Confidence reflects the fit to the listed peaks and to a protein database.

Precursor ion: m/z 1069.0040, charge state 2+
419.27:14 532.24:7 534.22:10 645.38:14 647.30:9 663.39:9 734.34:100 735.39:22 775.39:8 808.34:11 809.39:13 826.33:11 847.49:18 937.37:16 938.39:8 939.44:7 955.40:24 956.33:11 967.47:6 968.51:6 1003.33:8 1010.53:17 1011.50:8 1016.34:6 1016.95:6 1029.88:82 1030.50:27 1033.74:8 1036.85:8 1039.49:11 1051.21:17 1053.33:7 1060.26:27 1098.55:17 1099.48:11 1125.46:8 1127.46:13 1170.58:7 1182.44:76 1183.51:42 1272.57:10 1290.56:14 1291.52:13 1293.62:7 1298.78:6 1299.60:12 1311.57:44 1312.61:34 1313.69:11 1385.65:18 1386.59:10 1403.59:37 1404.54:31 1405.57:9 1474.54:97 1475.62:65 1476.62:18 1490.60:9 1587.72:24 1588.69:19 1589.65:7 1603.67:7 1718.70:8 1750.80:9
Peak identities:
y5+: 419.27
b5-H2O+: 532.24
y6+: 534.22
b6-H2O+: 645.38
y7+: 647.30
b6+: 663.39
y8+: 734.34
y8+ iso1: 735.39
b7-H2O+: 808.34
b7-NH3+: 809.39
b7+: 826.33
y9+: 847.49
b8-H2O+: 937.37
b8+: 955.40
b8+ iso1: 956.33
y10+: 1010.53
y10+ iso1: 1011.50
parent-H2O++: 1060.26
y11+: 1125.46
b10+: 1127.46
y12+: 1182.44
y12+ iso1: 1183.51
b11-H2O+: 1272.57
b11+: 1290.56
b11+ iso1: 1291.52
y13-H2O+: 1293.62
y13+: 1311.57
y13+ iso1: 1312.61
b12-H2O+: 1385.65
b12-H2O+ iso1: 1386.59
b12+: 1403.59
b12+ iso1: 1404.54
y14+: 1474.54
y14+ iso1: 1475.62
b13+: 1490.60
y15+: 1587.72
y15+ iso1: 1588.69
b14+: 1603.67
b15+: 1718.70
y16+: 1750.80
Interpretation: VGTEYIYEGDYISLDGSAGK (secure)
Error: +1.7 ppm
Cleavages seen: 12 of 19
Measured neutral mass: 2135.993 Da
Order not shown by the fragments: V1-E4, G16-K20

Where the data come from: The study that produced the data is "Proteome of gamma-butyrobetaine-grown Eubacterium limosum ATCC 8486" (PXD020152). Sampled organism(s): Eubacterium limosum. Sample details: strain: ATCC 8486; genome: CP019962.1; material: cells; treatment: gamma-butyrobetaine as growth substrate; dose: 50 mM; medium: defined anaerobic low salt medium. Protease for the digest: trypsin. Which instrument? Orbitrap Fusion. The fragment scans are low resolution (about ±0.5 m/z).